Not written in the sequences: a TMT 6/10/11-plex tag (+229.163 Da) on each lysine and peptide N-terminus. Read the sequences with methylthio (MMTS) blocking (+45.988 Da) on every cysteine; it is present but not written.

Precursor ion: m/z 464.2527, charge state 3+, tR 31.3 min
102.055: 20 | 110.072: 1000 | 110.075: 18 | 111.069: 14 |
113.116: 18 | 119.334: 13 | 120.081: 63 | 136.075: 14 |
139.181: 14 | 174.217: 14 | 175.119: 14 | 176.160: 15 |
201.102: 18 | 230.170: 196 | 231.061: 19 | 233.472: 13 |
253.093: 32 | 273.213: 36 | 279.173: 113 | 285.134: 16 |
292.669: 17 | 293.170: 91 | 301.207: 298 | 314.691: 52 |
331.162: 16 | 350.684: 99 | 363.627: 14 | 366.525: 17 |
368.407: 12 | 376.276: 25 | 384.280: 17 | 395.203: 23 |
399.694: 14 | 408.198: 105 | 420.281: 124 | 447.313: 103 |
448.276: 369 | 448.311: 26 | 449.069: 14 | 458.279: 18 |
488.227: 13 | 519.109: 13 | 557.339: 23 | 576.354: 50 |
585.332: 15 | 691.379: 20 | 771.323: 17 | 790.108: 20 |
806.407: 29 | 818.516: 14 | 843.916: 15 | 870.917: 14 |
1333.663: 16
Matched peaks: y2 +KA = 447.313, y3 +E = 576.354, y4 +D = 691.379, y5 +D = 806.407, b1 +A = 301.207, b2 +F = 448.276, b3 +H = 585.332, b3++ = 293.170, b4++ +D = 350.684, b5++ +D = 408.198, a1 = 273.213, a2 = 420.281, a3 = 557.339, internal-DD = 231.061, internal-HD = 253.093, internal-FH = 285.134, imm E = 102.055, imm H = 110.072, imm F = 120.081, tag ion = 230.170
First choice: AFHDDEKA (prob. 99%)
Calculated monoisotopic mass: 1389.7294 Da
Precursor error: +4.9 ppm
Intensity explained: 80%
From protein: Albumin (ALB, P49065)
Species: Oryctolagus cuniculus
Neutral mass: 1389.736 Da
Cleavage: one end was not made by the enzyme

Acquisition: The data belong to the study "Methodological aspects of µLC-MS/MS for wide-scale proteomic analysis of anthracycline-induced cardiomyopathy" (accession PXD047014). Sample species: Oryctolagus cuniculus. Conditions of this sample: strain: New Zealand White; material: left ventricular myocardium; tmt channels: daunorubicin-treated and saline control, 3 animals each. Enzyme: trypsin. The mass spectrometer used was Q Exactive, with HCD as the fragmentation method.